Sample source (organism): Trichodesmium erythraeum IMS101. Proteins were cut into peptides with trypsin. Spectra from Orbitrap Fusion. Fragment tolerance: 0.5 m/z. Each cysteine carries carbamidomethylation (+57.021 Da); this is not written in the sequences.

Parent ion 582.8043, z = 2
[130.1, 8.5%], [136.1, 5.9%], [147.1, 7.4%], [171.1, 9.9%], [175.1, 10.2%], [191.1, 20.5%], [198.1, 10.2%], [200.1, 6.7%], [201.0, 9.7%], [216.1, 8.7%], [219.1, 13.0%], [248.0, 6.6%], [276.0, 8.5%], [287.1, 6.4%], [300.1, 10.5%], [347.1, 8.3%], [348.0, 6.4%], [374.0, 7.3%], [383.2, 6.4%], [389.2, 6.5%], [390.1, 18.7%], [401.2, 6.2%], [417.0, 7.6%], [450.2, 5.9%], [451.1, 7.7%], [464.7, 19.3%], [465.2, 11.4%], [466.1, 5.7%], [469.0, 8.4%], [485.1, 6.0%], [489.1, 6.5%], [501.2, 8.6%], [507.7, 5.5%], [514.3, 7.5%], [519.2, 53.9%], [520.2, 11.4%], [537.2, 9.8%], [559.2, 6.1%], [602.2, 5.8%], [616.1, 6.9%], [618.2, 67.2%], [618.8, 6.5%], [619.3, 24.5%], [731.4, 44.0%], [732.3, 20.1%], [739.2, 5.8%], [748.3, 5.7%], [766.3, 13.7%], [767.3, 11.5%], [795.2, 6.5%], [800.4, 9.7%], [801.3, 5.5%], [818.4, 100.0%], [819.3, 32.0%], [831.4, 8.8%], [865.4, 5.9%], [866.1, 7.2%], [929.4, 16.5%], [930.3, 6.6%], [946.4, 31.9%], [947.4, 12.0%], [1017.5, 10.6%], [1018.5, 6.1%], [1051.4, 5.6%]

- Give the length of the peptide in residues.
  Residues: 10.

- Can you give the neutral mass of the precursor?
  1163.594 Da, where the mass equals 2 times (m/z − 1.00728).

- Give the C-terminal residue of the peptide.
  Arginine, R.

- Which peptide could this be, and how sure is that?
  FAQSLVENTR 0.99

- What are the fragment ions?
  y7 = 818.4; y5 = 618.2; y4 = 519.2; y6 = 731.4; y7 iso1 = 819.3; y8 = 946.4; a2 = 191.1; y6 iso1 = 732.3; y8-18^2 = 464.7; y3 = 390.1; y8-17 = 929.4; b2 = 219.1; y8 iso1 = 947.4; y4 iso1 = 520.2; y9 = 1017.5; y1 = 175.1; b2-18 = 201.0; y7-18 = 800.4; y4-18 = 501.2; y2 = 276.0; b3 = 347.1; b4-17 = 417.0; y8-17 iso1 = 930.3; y9 iso1 = 1018.5